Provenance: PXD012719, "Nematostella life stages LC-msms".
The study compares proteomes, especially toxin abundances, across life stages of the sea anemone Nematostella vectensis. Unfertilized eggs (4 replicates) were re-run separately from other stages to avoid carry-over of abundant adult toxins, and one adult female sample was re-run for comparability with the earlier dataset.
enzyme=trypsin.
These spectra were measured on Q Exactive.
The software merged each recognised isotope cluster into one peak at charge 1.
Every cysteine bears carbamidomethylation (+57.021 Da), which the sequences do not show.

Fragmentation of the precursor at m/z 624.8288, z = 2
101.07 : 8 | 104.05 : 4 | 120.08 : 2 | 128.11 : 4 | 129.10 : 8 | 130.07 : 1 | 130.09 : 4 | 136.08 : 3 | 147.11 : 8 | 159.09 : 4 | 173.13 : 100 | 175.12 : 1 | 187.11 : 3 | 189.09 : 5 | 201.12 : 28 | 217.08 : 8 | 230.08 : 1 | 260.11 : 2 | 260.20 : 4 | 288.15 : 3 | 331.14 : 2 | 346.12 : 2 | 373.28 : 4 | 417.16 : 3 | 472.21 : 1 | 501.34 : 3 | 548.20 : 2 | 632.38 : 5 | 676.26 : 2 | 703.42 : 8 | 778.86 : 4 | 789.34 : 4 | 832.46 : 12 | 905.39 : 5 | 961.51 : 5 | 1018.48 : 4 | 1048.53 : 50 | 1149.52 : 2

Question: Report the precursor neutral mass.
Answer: Result 1247.643 Da; calc: (m/z − 1.00728) × 2.

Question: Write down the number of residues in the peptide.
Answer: The peptide is 11 residues long.

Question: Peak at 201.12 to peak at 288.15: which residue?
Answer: The gap amounts to 87.03; the matching residue is serine (S) at residue mass 87.03.

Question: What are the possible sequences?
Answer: TVSEEAMQILK
ID confidence: almost certain
Other contenders: none

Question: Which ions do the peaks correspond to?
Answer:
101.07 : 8 Imm-Q | 104.05 : 4 Imm-M | 120.08 : 2 ? | 128.11 : 4 ? | 129.10 : 8 y1-H2O | 130.07 : 1 ? | 130.09 : 4 y1-NH3 | 136.08 : 3 ? | 147.11 : 8 y1 | 159.09 : 4 ? | 173.13 : 100 a2 | 175.12 : 1 ? | 187.11 : 3 VS internal | 189.09 : 5 SE-CO internal | 201.12 : 28 b2 | 217.08 : 8 SE internal | 230.08 : 1 ? | 260.11 : 2 MQ internal | 260.20 : 4 y2 | 288.15 : 3 b3 | 331.14 : 2 AMQ internal | 346.12 : 2 SEE internal | 373.28 : 4 y3 | 417.16 : 3 SEEA internal | 472.21 : 1 ? | 501.34 : 3 y4 | 548.20 : 2 ? | 632.38 : 5 y5 | 676.26 : 2 ? | 703.42 : 8 y6 | 778.86 : 4 ? | 789.34 : 4 ? | 832.46 : 12 y7 | 905.39 : 5 ? | 961.51 : 5 y8 | 1018.48 : 4 ? | 1048.53 : 50 y9 | 1149.52 : 2 ?

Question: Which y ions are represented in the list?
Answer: y1, y2, y3, y4, y5, y6, y7, y8 and y9.